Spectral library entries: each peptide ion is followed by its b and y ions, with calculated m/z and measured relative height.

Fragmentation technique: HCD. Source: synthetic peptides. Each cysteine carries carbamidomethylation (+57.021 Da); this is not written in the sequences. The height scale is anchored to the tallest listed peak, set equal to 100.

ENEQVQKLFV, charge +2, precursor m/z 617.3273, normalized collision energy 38
118.09 36 y1
244.09 62 b2
265.15 100 y2
373.14 36 b3
501.19 36 b4
506.33 41 y4
600.26 34 b5
634.39 14 y5
728.32 9 b6
733.46 8 y6
856.42 6 b7
969.50 26 b8
990.56 3 y8

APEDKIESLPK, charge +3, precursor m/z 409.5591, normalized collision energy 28
147.11 15 y1
169.10 12 b2
244.17 65 y2
407.76 8 y7++
444.28 19 y4
465.27 23 y8++
529.79 46 y9++
573.32 31 y5
578.32 100 y10++
686.41 15 y6
814.50 4 y7
929.53 8 y8

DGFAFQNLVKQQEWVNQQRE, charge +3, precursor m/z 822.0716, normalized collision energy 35
148.06 7 y1
173.06 8 b2
304.16 16 y2
320.12 100 b3
391.16 42 b4
432.22 18 y3
480.24 3 y7++
538.23 8 b5
560.28 18 y4
624.82 1 b11++
666.29 3 b6
672.82 1 y10++
674.32 79 y5
688.85 1 b12++
736.87 21 y11++
753.37 2 b13++
773.39 43 y6
780.33 3 b7
786.40 8 y12++
842.94 4 y13++
846.41 2 b14++
893.42 5 b8
899.96 10 y14++
959.47 39 y7
963.99 7 y15++
992.48 4 b9
1037.53 15 y16++
1073.05 8 y17++
1088.51 19 y8
1216.57 14 y9
1248.64 1 b11
1344.63 6 y10

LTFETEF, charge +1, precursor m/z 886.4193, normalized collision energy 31
166.09 25 y1
215.14 100 b2
295.13 28 y2
362.21 28 b3
396.18 41 y3
491.25 78 b4
592.30 22 b5
721.34 12 b6

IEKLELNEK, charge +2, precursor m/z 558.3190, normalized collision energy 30
147.11 42 y1
243.13 49 b2
276.16 7 y2
371.23 15 b3
390.20 14 y3
437.26 100 y7++
484.31 13 b4
501.78 44 y8++
503.28 20 y4
613.36 8 b5
632.33 43 y5
745.41 87 y6
873.50 88 y7
1002.55 30 y8

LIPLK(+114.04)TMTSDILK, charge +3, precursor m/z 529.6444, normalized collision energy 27
147.11 2 y1
227.18 13 b2
260.20 2 y2
373.28 2 y3
488.31 1 y4
575.34 4 y5
575.81 4 y9++
632.35 3 y10++
676.39 10 y6
680.88 100 y11++
807.43 2 y7
908.48 6 y8
1150.61 3 y9
1214.64 1 b10

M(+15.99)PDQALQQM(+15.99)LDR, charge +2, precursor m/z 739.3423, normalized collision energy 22
559.22 33 b5
678.32 67 y5
806.38 100 y6
919.47 67 y7
990.50 67 y8
1118.56 33 y9

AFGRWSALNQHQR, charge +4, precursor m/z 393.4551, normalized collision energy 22
219.11 3 b2
220.62 1 y3++
303.18 3 y2
341.67 3 y5++
398.21 3 y6++
433.73 2 y7++
440.24 7 y3
451.57 100 y11+++
477.25 2 y8++
500.59 56 y12+++
568.30 3 y4
682.34 4 y5
705.35 2 b6